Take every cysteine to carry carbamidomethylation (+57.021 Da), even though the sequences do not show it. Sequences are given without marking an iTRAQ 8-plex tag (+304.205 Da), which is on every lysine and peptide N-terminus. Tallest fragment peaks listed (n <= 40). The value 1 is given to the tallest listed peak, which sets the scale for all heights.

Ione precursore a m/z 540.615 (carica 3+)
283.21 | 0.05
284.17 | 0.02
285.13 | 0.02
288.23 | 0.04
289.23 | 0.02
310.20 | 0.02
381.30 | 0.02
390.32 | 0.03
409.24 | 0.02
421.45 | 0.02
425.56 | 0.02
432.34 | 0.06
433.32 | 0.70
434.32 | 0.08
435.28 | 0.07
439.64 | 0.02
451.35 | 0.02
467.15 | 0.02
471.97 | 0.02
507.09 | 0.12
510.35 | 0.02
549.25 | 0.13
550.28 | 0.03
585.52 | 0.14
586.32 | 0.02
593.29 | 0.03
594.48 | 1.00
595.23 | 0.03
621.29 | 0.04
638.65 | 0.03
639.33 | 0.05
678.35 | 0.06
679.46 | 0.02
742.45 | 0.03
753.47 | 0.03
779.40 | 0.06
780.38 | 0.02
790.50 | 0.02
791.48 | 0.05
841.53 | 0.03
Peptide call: QPPDVTENPYR
Confidence: 0.99
Matched intensity: 73%; Bond coverage: 5 of 10; Observed mass: 1618.823 Da; Order not fixed by the main ion series: P2-D4, N8-R11
Assigned peaks:
283.21 | 0.05 ?
284.17 | 0.02 ?
285.13 | 0.02 ?
288.23 | 0.04 ?
289.23 | 0.02 ?
310.20 | 0.02 ?
381.30 | 0.02 ?
390.32 | 0.03 y6 2+
409.24 | 0.02 ?
421.45 | 0.02 ?
425.56 | 0.02 ?
432.34 | 0.06 ?
433.32 | 0.70 b1
434.32 | 0.08 b1 13C
435.28 | 0.07 ?
439.64 | 0.02 ?
451.35 | 0.02 ?
467.15 | 0.02 ?
471.97 | 0.02 b6 2+
507.09 | 0.12 ?
510.35 | 0.02 ?
549.25 | 0.13 y4
550.28 | 0.03 y4 13C
585.52 | 0.14 y10-H2O 2+
586.32 | 0.02 ?
593.29 | 0.03 ?
594.48 | 1.00 y10 2+
595.23 | 0.03 ?
621.29 | 0.04 ?
638.65 | 0.03 ?
639.33 | 0.05 ?
678.35 | 0.06 y5
679.46 | 0.02 y5 13C
742.45 | 0.03 b4
753.47 | 0.03 ?
779.40 | 0.06 y6
780.38 | 0.02 y6 13C
790.50 | 0.02 ?
791.48 | 0.05 ?
841.53 | 0.03 b5

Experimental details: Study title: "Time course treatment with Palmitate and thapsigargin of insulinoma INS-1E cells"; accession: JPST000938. The analysed material came from Rattus rattus. Experimental condition: material: INS-1E insulinoma cells; strain: INS-1E. The proteins were cleaved with trypsin. Instrument used: LTQ Orbitrap Velos. Fragmentation used: CID. Fragment masses are of low resolution, good to about 0.5 m/z.